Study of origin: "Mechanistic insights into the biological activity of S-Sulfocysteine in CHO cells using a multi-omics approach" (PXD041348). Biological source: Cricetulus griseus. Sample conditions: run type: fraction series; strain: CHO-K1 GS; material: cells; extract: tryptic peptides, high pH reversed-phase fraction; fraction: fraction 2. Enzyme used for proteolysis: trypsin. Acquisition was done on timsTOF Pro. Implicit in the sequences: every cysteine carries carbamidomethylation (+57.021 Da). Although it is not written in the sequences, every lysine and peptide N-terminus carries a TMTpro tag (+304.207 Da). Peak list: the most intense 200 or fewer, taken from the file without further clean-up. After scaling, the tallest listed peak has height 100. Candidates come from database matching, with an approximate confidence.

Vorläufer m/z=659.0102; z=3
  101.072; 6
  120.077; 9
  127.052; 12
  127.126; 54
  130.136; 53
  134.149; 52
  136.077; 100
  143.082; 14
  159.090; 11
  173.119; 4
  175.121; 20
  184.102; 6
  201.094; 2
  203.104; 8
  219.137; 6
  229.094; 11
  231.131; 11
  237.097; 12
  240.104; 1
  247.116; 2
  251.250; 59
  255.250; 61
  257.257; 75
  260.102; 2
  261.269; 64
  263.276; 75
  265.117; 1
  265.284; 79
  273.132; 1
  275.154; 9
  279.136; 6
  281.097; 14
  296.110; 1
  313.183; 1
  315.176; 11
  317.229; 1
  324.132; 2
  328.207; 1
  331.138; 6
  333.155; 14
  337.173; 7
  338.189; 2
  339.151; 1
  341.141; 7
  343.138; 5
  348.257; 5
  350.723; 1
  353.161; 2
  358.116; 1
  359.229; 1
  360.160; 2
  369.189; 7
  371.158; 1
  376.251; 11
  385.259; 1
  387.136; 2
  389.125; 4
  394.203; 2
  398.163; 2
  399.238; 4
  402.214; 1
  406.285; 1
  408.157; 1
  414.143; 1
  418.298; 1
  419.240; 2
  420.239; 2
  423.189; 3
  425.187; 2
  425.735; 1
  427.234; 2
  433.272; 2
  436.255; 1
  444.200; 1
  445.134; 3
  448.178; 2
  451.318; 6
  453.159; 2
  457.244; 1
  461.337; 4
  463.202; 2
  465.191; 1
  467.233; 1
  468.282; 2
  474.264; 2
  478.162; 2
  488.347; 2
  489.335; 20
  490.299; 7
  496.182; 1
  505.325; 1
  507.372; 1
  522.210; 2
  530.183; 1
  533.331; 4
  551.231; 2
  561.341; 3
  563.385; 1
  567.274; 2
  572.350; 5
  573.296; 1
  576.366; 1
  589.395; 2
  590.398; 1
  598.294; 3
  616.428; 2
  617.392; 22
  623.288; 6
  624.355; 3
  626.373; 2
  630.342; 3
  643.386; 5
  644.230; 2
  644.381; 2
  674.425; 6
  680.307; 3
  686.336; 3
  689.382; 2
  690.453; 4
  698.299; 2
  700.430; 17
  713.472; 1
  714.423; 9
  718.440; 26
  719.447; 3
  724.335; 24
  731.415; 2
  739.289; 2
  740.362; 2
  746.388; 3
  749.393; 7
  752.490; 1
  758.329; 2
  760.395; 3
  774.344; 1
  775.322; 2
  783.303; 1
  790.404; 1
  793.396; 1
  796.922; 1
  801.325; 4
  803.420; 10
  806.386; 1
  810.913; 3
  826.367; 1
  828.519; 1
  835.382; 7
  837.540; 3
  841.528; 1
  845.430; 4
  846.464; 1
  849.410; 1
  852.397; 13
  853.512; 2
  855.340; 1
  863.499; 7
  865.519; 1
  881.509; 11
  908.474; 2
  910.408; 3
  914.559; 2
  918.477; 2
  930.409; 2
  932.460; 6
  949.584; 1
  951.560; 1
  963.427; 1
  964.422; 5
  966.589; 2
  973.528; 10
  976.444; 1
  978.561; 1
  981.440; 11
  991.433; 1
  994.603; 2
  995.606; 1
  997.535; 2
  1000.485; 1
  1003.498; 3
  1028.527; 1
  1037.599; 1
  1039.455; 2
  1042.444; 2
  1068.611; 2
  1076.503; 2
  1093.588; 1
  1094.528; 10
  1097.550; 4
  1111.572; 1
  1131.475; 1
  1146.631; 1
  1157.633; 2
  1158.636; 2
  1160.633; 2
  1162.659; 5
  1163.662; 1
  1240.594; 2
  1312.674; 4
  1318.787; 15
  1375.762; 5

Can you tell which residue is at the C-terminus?
Arginine, R.

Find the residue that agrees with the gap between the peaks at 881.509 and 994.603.
The match is leucine or isoleucine (L/I): gap 113.094, residue mass 113.084.

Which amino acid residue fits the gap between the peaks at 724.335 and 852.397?
They sit 128.062 apart, and that matches glutamine (Q) (residue mass 128.059).

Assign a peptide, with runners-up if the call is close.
{"AIQTYLEQTGNNYR": "very strong"}

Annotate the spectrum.
| m/z | ion |
|---|---|
| 101.07 | Imm-Q |
| 127.13 | reporter ion |
| 130.14 | reporter ion |
| 134.15 | reporter ion |
| 136.08 | Imm-Y |
| 175.12 | y1 |
| 338.19 | y2 |
| 348.26 | a1 |
| 376.25 | b1 |
| 461.34 | a2 |
| 489.34 | b2 |
| 589.40 | a3 |
| 590.40 | a3 13C |
| 617.39 | b3 |
| 623.29 | y5 |
| 700.43 | b4-H2O |
| 718.44 | b4 |
| 719.45 | b4 13C |
| 724.34 | y6 |
| 835.38 | y7-NH3 |
| 852.40 | y7 |
| 853.51 | a5 |
| 863.50 | b5-H2O |
| 881.51 | b5 |
| 963.43 | y8-H2O |
| 964.42 | y8-NH3 |
| 966.59 | a6 |
| 981.44 | y8 |
| 994.60 | b6 |
| 995.61 | b6 13C |
| 1076.50 | y9-H2O |
| 1094.53 | y9 |
Apparently also in the isolation window: QGPTDEAQMAAAAALAR/3 at m/z 659.34, with b2 490.30, y6 572.35, y7 643.39, y8 714.42, b5 803.42, b6 932.46, y10 973.53, b7 1003.50